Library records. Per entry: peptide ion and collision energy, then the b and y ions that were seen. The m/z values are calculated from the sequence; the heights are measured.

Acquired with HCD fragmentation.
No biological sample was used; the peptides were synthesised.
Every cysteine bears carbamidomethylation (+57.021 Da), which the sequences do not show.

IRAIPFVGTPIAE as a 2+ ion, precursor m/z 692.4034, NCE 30
'148.06': 15 <y1>
'219.10': 37 <y2>
'270.19': 5 <b2>
'332.18': 3 <y3>
'341.23': 5 <b3>
'399.26': 10 <b7 2+>
'427.77': 9 <b8 2+>
'429.23': 71 <y4>
'454.31': 44 <b4>
'478.29': 12 <b9 2+>
'526.82': 9 <b10 2+>
'698.43': 18 <b6>
'797.50': 35 <b7>
'854.52': 14 <b8>
'930.49': 12 <y9>
'955.57': 100 <b9>
'1165.71': 36 <b11>

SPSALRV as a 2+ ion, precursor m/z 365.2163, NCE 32
'185.09': 16 <b2>
'272.12': 1 <b3>
'274.19': 2 <y2>
'321.70': 23 <y6 2+>
'387.27': 11 <y3>
'458.31': 24 <y4>
'545.34': 100 <y5>
'612.35': 1 <b6>
'642.39': 8 <y6>

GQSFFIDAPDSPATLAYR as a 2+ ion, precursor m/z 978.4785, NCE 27
'175.12': 4 <y1>
'186.09': 7 <b2>
'273.12': 7 <b3>
'338.18': 5 <y2>
'409.22': 8 <y3>
'420.19': 4 <b4>
'545.78': 2 <y10 2+>
'567.26': 9 <b5>
'623.35': 3 <y5>
'680.34': 6 <b6>
'768.89': 1 <y14 2+>
'791.44': 11 <y7>
'795.37': 4 <b7>
'866.40': 9 <b8>
'878.47': 18 <y8>
'993.50': 4 <y9>
'1090.55': 100 <y10>
'1161.59': 32 <y11>
'1165.52': 1 <b11>
'1276.62': 55 <y12>
'1389.70': 24 <y13>
'1536.77': 10 <y14>
'1770.87': 1 <y16>

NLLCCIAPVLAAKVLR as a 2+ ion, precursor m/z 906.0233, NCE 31
'175.12': 7 <y1>
'228.13': 26 <b2>
'288.20': 2 <y2>
'341.22': 26 <b3>
'501.25': 10 <b4>
'515.37': 2 <y4>
'519.35': 2 <y10 2+>
'586.40': 4 <y5>
'655.90': 2 <y12 2+>
'657.44': 9 <y6>
'661.28': 6 <b5>
'735.92': 24 <y13 2+>
'770.52': 6 <y7>
'774.36': 7 <b6>
'792.46': 25 <y14 2+>
'845.40': 6 <b7>
'849.00': 5 <y15 2+>
'966.65': 100 <y9>
'1037.68': 79 <y10>
'1150.77': 24 <y11>
'1310.80': 33 <y12>
'1470.83': 37 <y13>
'1583.91': 6 <y14>

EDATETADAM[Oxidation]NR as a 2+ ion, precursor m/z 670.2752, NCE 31
'175.12': 5 <y1>
'245.08': 32 <b2>
'289.16': 9 <y2>
'316.11': 21 <b3>
'417.16': 10 <b4>
'436.20': 12 <y3>
'507.23': 31 <y4>
'546.20': 3 <b5>
'622.26': 44 <y5>
'693.30': 57 <y6>
'794.35': 100 <y7>
'923.39': 49 <y8>
'1024.44': 31 <y9>
'1095.47': 10 <y10>

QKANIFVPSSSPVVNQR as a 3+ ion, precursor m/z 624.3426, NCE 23
'351.70': 6 <b6 2+>
'356.71': 21 <y6 2+>
'400.22': 5 <y7 2+>
'401.23': 9 <b7 2+>
'417.22': 3 <y3>
'493.28': 1 <b9 2+>
'516.29': 5 <y4>
'535.78': 100 <y10 2+>
'536.79': 9 <b10 2+>
'555.32': 2 <b5>
'580.31': 4 <b11 2+>
'585.32': 5 <y11 2+>
'615.36': 3 <y5>
'702.39': 9 <b6>
'712.41': 34 <y6>
'799.44': 8 <y7>
'801.46': 32 <b7>
'886.47': 7 <y8>
'973.51': 6 <y9>
'985.55': 1 <b9>
'1070.56': 32 <y10>
'1072.58': 4 <b10>
'1159.61': 3 <b11>

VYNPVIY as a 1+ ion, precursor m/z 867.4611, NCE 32
'263.14': 54 <b2>
'295.17': 59 <y2>
'377.18': 100 <b3>
'474.23': 59 <b4>
'491.29': 62 <y4>
'573.30': 32 <b5>

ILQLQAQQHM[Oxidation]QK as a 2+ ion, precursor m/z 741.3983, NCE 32
'147.11': 7 <y1>
'227.18': 41 <b2>
'275.17': 7 <y2>
'355.23': 100 <b3>
'422.21': 22 <y3>
'443.71': 2 <y7 2+>
'468.32': 17 <b4>
'507.74': 4 <y8 2+>
'559.27': 29 <y4>
'564.28': 13 <y9 2+>
'628.31': 25 <y10 2+>
'684.86': 27 <y11 2+>
'687.32': 15 <y5>
'795.47': 2 <b7>
'815.38': 21 <y6>
'886.42': 60 <y7>
'923.53': 2 <b8>
'1014.48': 39 <y8>
'1060.59': 5 <b9>
'1127.56': 52 <y9>
'1207.63': 2 <b10>
'1255.62': 15 <y10>

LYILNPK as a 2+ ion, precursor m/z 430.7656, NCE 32
'147.11': 8 <y1>
'244.17': 100 <y2>
'277.15': 34 <b2>
'358.21': 37 <y3>
'390.24': 5 <b3>
'471.29': 36 <y4>
'584.38': 89 <y5>
'747.44': 35 <y6>

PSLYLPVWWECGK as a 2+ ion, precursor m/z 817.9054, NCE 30
'185.09': 14 <b2>
'204.13': 2 <y2>
'298.18': 26 <b3>
'364.16': 9 <y3>
'461.24': 31 <b4>
'493.21': 8 <y4>
'531.25': 2 <y8 2+>
'574.32': 10 <b5>
'671.38': 2 <b6>
'679.29': 13 <y5>
'865.37': 16 <y6>
'964.43': 3 <y7>
'1061.49': 100 <y8>
'1174.57': 18 <y9>
'1337.63': 10 <y10>
'1450.72': 3 <y11>
'1537.75': 3 <y12>

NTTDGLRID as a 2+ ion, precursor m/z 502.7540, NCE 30
'134.04': 3 <y1>
'216.10': 42 <b2>
'247.13': 4 <y2>
'317.15': 1 <b3>
'395.21': 3 <y7 2+>
'403.23': 13 <y3>
'432.17': 1 <b4>
'445.73': 2 <y8 2+>
'516.31': 5 <y4>
'573.34': 61 <y5>
'688.36': 69 <y6>
'758.38': 3 <b7>
'789.41': 100 <y7>
'890.46': 6 <y8>

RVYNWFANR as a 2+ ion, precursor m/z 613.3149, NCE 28
'175.12': 92 <y1>
'256.18': 8 <b2>
'289.16': 4 <y2>
'360.20': 10 <y3>
'419.24': 10 <b3>
'433.72': 6 <b6 2+>
'469.24': 6 <b7 2+>
'507.27': 14 <y4>
'533.28': 26 <b4>
'693.35': 25 <y5>
'719.36': 64 <b5>
'807.39': 20 <y6>
'866.43': 59 <b6>
'937.47': 53 <b7>
'970.45': 63 <y7>
'1051.51': 88 <b8>
'1069.52': 100 <y8>

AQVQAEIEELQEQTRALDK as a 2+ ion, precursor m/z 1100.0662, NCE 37
'147.11': 5 <y1>
'200.10': 100 <b2>
'262.14': 8 <y2>
'299.17': 39 <b3>
'427.23': 6 <b4>
'498.27': 6 <b5>
'627.31': 6 <b6>
'703.41': 6 <y6>
'831.47': 9 <y7>
'960.51': 13 <y8>
'1088.57': 14 <y9>
'1201.65': 20 <y10>
'1330.70': 19 <y11>
'1459.74': 24 <y12>
'1572.82': 20 <y13>
'1701.87': 10 <y14>
'1772.90': 13 <y15>

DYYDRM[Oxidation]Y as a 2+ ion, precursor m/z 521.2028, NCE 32
'182.08': 7 <y1>
'279.10': 16 <b2>
'329.12': 2 <y2>
'382.16': 3 <y5 2+>
'485.22': 14 <y3>
'600.24': 49 <y4>
'713.29': 4 <b5>
'763.31': 100 <y5>
'860.32': 2 <b6>